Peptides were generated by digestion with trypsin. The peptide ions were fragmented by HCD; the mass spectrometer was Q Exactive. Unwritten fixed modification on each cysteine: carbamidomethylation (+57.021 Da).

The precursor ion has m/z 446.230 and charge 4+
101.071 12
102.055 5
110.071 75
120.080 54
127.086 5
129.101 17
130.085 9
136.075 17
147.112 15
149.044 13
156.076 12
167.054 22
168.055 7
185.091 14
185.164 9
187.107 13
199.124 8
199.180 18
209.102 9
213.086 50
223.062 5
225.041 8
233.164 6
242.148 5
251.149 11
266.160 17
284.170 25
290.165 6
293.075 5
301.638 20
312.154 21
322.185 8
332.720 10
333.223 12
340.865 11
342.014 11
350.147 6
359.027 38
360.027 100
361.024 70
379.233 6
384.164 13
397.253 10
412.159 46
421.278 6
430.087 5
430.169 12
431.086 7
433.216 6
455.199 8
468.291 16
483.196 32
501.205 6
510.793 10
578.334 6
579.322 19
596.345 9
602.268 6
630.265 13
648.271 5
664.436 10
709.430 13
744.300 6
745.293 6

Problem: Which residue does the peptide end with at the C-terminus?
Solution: Lysine, i.e. K.

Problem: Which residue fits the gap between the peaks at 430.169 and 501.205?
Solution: The residue mass of alanine (A) is 71.037, which matches the gap of 71.036.

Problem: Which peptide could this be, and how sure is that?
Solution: {"EYHAFNPDVIQALHK": "99%"}

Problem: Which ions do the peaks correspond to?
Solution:
y1: 147.112
y2: 284.170
y3: 397.253
y4: 468.291
y5: 596.345
y6: 709.430
y9^2: 510.793
y9^3: 340.865
b3: 430.169
b4: 501.205
b5: 648.271
y1-H2O: 129.101
y1-NH3: 130.085
y2-H2O: 266.160
y5-NH3: 579.322
y5-NH3^2: 290.165
b3-H2O: 412.159
b4-H2O: 483.196
b5-H2O: 630.265
b6-H2O: 744.300
b6-NH3: 745.293
a1: 102.055
internal PDV: 312.154
internal ALH: 322.185
imm. Q: 101.071
imm. H: 110.071
imm. F: 120.080
imm. Y: 136.075

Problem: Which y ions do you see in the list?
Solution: y1, y2, y3, y4, y5, y6 and y9.

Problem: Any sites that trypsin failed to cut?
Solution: Zero.

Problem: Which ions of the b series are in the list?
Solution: b3, b4 and b5.